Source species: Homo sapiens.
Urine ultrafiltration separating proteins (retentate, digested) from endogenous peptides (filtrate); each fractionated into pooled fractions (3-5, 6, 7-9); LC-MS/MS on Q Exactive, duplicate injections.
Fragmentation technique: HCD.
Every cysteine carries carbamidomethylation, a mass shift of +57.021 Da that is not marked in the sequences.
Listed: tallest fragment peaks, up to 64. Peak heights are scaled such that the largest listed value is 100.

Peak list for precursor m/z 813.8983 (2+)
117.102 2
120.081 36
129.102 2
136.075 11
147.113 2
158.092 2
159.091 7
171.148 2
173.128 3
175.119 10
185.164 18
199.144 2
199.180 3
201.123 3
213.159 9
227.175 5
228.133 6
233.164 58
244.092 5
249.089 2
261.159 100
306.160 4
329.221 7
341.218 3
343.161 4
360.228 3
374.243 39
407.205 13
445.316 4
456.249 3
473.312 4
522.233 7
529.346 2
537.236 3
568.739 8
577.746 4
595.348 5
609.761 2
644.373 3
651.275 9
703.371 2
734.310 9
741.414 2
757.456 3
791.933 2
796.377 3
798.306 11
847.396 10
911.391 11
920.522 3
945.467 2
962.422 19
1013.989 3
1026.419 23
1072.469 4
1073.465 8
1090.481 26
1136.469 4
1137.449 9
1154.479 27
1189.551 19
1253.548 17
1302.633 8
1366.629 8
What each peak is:
175.119,y1 +R
306.160,y2 +M
407.205,y3 +T
522.233,y4 +D
651.275,y5 +E
798.306,y6 +M[Oxidation]
911.391,y7 +I
1026.419,y8 +D
1154.479,y9 +Q
577.746,y9 2+
1253.548,y10 +V
1366.629,y11 +L
261.159,b2 +FL
374.243,b3 +L
473.312,b4 +V
158.092,y1-NH3
734.310,y6-CH4SO
847.396,y7-CH4SO
962.422,y8-CH4SO
1090.481,y9-CH4SO
1136.469,y9-H2O
1137.449,y9-NH3
568.739,y9-H2O 2+
1189.551,y10-CH4SO
1302.633,y11-CH4SO
233.164,a2
445.316,a4
185.164,int LV-CO
199.180,int LL-CO
213.159,int LV
227.175,int LL
228.133,int VQ
244.092,int QD
341.218,int LVQ
343.161,int VQD
120.081,immonium F
Interpretation: FLLVQDIM[Oxidation]EDTMR
Conf.: 99%
Modified residues: oxidation on M8
Chemical formula: C70H115N17O23S2
Monoisotopic mass: 1625.7793 Da
Bond coverage: 11 of 12
Protein: Macrophage colony-stimulating factor 1 (CSF1, P09603)
Protein's organism: Homo sapiens